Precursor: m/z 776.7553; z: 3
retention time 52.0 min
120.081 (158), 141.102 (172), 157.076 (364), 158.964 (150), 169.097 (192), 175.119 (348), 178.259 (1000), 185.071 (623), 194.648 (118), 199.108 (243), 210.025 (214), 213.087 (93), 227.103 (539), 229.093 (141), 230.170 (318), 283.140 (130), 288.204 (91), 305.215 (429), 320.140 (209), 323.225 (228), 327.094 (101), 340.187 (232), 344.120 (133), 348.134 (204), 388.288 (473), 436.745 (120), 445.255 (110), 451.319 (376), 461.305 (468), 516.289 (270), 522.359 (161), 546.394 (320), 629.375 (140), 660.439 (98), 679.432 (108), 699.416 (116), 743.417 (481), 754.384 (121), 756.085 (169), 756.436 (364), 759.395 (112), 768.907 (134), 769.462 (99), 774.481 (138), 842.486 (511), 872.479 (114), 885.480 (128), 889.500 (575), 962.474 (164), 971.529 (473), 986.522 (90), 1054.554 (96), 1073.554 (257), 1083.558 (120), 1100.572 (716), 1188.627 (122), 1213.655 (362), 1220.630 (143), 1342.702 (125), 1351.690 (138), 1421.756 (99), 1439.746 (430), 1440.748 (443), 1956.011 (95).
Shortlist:
- IK[TMTpro]NNDPELEEVNLNNIR, 99%
Mods: a TMTpro tag on K2
Elemental formula: C93[13C]7H167N27[15N]2O34
Monoisotopic mass: 2327.2406 Da
Mass error: +1.5 ppm
Explained intensity: 42%
Bond coverage: 14 of 16
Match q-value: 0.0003
From protein: Tropomodulin-1 (Tmod1, P49813)
Residues the ladder does not order: I1-K2
Labelled peaks: {"175.119": "y1", "288.204": "y2", "516.289": "y4", "629.375": "y5", "743.417": "y6", "842.486": "y7", "971.529": "y8", "1100.572": "y9", "1213.655": "y10", "1342.702": "y11", "1439.746": "y12", "546.394": "b2", "660.439": "b3", "774.481": "b4", "889.500": "b5", "445.255": "b5(2+)", "872.479": "b5-NH3", "436.745": "b5-NH3(2+)", "340.187": "int PEL", "344.120": "int NND", "305.215": "whole tag", "1440.748": "y12 iso1"}

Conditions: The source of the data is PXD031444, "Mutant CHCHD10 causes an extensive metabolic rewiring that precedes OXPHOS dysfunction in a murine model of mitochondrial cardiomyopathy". This sample is of Mus musculus origin. Protease for the digest: trypsin. MS2 spectra: HCD, acquired on Orbitrap Fusion Lumos.